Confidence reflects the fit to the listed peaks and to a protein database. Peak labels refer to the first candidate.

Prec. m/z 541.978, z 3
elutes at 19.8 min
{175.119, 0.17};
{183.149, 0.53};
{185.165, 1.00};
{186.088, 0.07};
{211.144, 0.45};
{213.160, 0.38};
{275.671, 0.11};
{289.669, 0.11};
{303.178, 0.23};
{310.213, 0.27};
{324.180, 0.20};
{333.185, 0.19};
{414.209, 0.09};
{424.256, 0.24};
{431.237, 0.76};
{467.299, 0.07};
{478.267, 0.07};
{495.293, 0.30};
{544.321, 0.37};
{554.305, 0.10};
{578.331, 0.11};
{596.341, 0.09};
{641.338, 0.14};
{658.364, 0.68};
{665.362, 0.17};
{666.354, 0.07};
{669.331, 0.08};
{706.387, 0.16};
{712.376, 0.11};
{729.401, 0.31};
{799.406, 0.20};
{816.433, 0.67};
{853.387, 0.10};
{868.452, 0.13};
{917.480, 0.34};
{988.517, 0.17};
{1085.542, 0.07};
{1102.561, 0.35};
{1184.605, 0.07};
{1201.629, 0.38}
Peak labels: y1 +R (175.119), y2 +Q (303.178), y3 +Q (431.237), y4 +I (544.321), y5 +N (658.364), y6 +A (729.401), y7 +S (816.433), y8 +T (917.480), y9 +A (988.517), y10 +N (1102.561), y11 +V (1201.629), y13^2+ +PI (706.387), b2 +LV (213.160), b3 +P (310.213), y3-NH3 (414.209), y5-NH3 (641.338), y6-NH3 (712.376), y7-NH3 (799.406), y10-NH3 (1085.542), y11-NH3 (1184.605), a2 (185.165), int. PI-CO (183.149), int. NA (186.088), int. PI (211.144), int. PIVN (424.256), int. PIVNA (495.293), int. PIVNAT (596.341)
Sequence: LVPIVNATSANIQQR
Estimated confidence: confident
Not ruled out: none found
PTMs: none
Calculated mass: 1622.9104 Da
Matched intensity: 85%
From protein: DUF3466 family protein (VC_1485, Q9KRZ8)
Position in protein: 520-534
Protein's organism: Vibrio cholerae
Precursor neutral mass: 1622.912 Da

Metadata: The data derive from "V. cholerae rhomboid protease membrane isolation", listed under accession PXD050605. Species sampled: Vibrio cholerae O1 biovar El Tor str. N16961. Sample conditions: strain: N16961; material: membrane fraction; fraction: gel band 10. Proteins were cut into peptides with trypsin. Tandem mass spectra were obtained on Orbitrap Fusion Lumos.